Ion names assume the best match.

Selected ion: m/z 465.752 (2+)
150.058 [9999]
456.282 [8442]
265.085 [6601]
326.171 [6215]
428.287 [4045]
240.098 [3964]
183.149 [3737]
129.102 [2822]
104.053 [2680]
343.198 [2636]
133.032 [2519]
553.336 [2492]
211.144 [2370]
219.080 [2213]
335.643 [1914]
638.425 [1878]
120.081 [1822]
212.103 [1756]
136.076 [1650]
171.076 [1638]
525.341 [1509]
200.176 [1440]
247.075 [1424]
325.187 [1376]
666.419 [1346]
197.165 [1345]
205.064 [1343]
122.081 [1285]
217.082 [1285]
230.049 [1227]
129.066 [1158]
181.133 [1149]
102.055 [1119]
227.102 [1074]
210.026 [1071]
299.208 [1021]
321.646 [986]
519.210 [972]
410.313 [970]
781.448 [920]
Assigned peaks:
| m/z | ion |
|---|---|
| 150.06 | y1+ |
| 265.09 | y2+ |
| 343.20 | b3+ |
| 456.28 | b4+ |
| 553.34 | b5+ |
| 666.42 | b6+ |
| 781.45 | b7+ |
| 247.08 | y2-H2O+ |
| 211.14 | b2-NH3+ |
| 325.19 | b3-H2O+ |
| 326.17 | b3-NH3+ |
| 200.18 | a2+ |
| 428.29 | a4+ |
| 525.34 | a5+ |
| 638.43 | a6+ |
| 104.05 | immonium M |
Likeliest peptide: KVDLPIDM, firm, 99%
Mods: none; Formula: C41H71N9O13S; Theoretical neutral mass: 929.4892 Da; Cleavages seen: 5 of 7; Taxon: Caenorhabditis elegans; Cleavage: one end was not made by the enzyme; Residues whose order the peaks leave open: K1-D3

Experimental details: The origin of the sample is Caenorhabditis elegans. The proteins had been digested by chymotrypsin.